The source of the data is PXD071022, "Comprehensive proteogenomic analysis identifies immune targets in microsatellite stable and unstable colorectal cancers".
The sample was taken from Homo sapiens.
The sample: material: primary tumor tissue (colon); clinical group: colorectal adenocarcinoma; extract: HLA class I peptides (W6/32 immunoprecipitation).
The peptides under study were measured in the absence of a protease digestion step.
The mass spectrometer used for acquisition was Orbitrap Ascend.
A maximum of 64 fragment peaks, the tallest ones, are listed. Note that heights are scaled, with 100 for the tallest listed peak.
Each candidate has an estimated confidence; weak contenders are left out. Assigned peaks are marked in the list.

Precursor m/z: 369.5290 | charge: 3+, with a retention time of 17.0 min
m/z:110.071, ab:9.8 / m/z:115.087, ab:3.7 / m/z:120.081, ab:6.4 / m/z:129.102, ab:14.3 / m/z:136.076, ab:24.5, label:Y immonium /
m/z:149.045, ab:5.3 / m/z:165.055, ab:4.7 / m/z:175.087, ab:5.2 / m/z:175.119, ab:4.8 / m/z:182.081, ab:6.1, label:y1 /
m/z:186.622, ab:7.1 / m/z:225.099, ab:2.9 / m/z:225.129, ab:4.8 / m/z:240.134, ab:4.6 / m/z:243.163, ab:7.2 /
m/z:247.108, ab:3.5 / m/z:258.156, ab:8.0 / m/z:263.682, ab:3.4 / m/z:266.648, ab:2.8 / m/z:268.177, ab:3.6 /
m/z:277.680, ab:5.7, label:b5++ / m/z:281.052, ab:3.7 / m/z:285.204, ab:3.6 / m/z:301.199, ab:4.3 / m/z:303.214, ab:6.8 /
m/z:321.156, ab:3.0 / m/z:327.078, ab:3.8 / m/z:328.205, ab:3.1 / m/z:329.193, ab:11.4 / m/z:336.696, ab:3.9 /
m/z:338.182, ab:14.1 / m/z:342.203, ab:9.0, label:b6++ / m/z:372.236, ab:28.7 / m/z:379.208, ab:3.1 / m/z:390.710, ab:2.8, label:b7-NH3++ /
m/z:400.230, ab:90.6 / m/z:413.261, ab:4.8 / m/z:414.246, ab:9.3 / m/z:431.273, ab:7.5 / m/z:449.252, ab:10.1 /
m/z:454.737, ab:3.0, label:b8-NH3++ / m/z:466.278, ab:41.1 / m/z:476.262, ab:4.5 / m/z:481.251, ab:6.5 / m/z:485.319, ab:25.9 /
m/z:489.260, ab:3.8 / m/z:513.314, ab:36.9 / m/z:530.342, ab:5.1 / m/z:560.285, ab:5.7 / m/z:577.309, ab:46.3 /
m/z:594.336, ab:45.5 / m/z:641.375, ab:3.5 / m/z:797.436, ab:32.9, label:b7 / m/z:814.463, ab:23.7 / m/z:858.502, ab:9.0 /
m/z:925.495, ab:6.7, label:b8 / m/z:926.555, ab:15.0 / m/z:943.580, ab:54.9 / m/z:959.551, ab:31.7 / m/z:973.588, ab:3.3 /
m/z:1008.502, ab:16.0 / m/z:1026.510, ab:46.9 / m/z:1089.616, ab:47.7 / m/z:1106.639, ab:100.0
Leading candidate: RARAVENQY (highly likely, 90%)
Chemical formula: C46H75N17O15
Matched intensity: 9%
Species: Homo sapiens
Order not shown by the fragments: R1-V5
Probably mixed in: TRAALQKRY (3+), giving 258.156 [b2] | 329.193 [b3] | 338.182 [y2] | 400.230 [b4] | 466.278 [y3] | 513.314 [b5] | 594.336 [y4] | 641.375 [b6]